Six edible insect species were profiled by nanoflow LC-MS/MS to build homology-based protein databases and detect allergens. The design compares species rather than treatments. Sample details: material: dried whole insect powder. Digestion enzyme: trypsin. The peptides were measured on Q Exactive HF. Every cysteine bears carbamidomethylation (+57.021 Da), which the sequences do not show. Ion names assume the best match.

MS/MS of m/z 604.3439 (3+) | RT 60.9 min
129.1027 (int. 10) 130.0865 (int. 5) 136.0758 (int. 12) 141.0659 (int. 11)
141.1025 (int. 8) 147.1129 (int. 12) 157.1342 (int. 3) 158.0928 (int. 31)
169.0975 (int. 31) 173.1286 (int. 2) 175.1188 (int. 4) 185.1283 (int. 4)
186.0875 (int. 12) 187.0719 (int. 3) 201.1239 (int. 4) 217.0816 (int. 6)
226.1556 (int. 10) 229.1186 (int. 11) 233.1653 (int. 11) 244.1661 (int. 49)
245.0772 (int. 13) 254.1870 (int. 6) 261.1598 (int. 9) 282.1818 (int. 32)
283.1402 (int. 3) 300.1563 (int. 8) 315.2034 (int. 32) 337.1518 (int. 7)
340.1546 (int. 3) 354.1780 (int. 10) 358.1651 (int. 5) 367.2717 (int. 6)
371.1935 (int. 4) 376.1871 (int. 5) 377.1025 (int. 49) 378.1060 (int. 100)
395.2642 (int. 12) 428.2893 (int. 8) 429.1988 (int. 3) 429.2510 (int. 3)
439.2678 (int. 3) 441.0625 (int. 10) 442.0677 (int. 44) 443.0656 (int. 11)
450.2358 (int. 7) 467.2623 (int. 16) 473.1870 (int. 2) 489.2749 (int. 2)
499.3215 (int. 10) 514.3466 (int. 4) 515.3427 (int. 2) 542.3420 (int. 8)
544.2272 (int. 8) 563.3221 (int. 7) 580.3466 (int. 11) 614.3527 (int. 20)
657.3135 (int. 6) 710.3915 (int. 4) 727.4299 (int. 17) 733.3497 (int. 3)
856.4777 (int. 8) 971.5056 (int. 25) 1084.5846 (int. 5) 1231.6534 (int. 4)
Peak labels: 129.1027 y1-H2O | 130.0865 y1-NH3 | 147.1129 y1 | 158.0928 a2 | 186.0875 b2 | 226.1556 y2-H2O | 244.1661 y2 | 282.1818 int(PAI) | 283.1402 b3 | 300.1563 int(IDA) | 315.2034 y3 | 337.1518 b4-NH3 | 354.1780 b4 | 371.1935 int(DAIA) | 376.1871 int(FID) | 395.2642 int(PAII) | 428.2893 y4 | 429.1988 int(EIDA) | 439.2678 a5 | 450.2358 b5-NH3 | 467.2623 b5 | 473.1870 int(DEID) | 489.2749 int(IFID) | 499.3215 y5 | 563.3221 b6-NH3 | 580.3466 b6 | 614.3527 y6 | 710.3915 b7-NH3 | 727.4299 y7 | 856.4777 y8 | 971.5056 y9 | 1231.6534 y11
Shortlist:
1) NAPAIIFIDEIDAIAPK (confidence 99%)
Modified residues: none; Chemical formula: C84H135N19O25; Precursor mass error: +12.3 ppm; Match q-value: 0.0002; From protein: vesicle-fusing ATPase (HERILL_LOCUS1428, A0A7R8UCG2); Location: 294-310; Observed mass: 1810.010 Da; Residues the ladder does not order: N1-A2, F7-I8